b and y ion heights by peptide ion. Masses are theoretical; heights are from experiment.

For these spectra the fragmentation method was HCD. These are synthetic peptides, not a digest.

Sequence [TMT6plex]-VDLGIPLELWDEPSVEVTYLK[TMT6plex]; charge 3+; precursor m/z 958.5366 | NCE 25
329.239/2 b1+, 376.276/44 y1+, 444.266/4 b2+, 489.360/45 y2+, 557.350/2 b3+, 614.371/7 b4+,
632.871/26 y9++, 652.423/28 y3+, 727.455/100 b5+, 753.471/41 y4+, 852.539/17 y5+, 937.592/8 b7+,
981.582/27 y6+, 1066.635/24 b8+, 1080.650/4 y7+, 1167.682/5 y8+, 1179.719/31 b9+, 1264.735/40 y9+,
1365.798/7 b10+, 1393.778/5 y10+, 1480.825/8 b11+, 1508.805/8 y11+, 1609.867/19 b12+

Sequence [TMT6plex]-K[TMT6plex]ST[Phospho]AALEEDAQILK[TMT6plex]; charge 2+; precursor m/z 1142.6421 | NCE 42
376.276/100 y1+, 489.360/65 y2+, 587.428/77 b1+, 602.444/28 y3+, 674.460/13 b2+, 730.502/11 y4+,
801.540/36 y5+, 916.567/5 y6+

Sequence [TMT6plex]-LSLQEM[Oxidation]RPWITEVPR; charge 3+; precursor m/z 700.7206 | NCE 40
175.119/52 y1+, 272.172/41 y2+, 343.254/37 b1+, 371.240/48 y3+, 430.286/39 b2+, 499.277/7 y8++,
500.283/12 y4+, 543.370/39 b3+, 552.308/3 b7++, 577.327/13 y9++, 601.330/31 y5+, 650.845/2 y10++,
671.429/46 b4+, 693.874/4 b9++, 714.414/29 y6+, 750.416/2 b10++, 800.472/46 b5+, 800.940/3 b11++,
865.461/10 b12++, 947.507/3 b6+, 997.547/100 y8+

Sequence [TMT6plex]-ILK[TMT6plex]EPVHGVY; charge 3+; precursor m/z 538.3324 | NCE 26
182.081/8 y1+, 281.150/2 y2+, 338.171/2 y3+, 471.823/17 b4++, 475.230/12 y4+, 520.349/5 b5++,
569.884/100 b6++, 638.413/42 b7++, 666.924/18 b8++, 671.351/2 y6+, 716.458/3 b9++

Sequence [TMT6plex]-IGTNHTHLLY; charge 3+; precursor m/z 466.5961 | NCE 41
182.081/20 y1+, 295.165/5 y2+, 343.254/15 b1+, 376.716/22 b5++, 400.276/12 b2+, 427.240/18 b6++,
495.770/8 b7++, 501.323/18 b3+, 615.366/100 b4+, 752.425/43 b5+, 853.473/28 b6+

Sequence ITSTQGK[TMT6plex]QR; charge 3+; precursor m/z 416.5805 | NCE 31
175.119/14 y1+, 215.139/7 b2+, 303.178/2 y2+, 359.232/7 y4++, 423.261/4 y5++, 473.785/9 y6++,
517.301/98 y7++, 567.825/100 y8++

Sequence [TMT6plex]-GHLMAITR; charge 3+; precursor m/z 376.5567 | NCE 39
175.119/31 y1+, 212.629/14 b2++, 269.171/4 b3++, 276.167/9 y2+, 287.192/35 b1+, 334.691/1 b4++,
389.251/11 y3+, 424.251/100 b2+, 460.288/36 y4+, 537.335/10 b3+, 591.328/23 y5+, 668.375/1 b4+,
704.412/3 y6+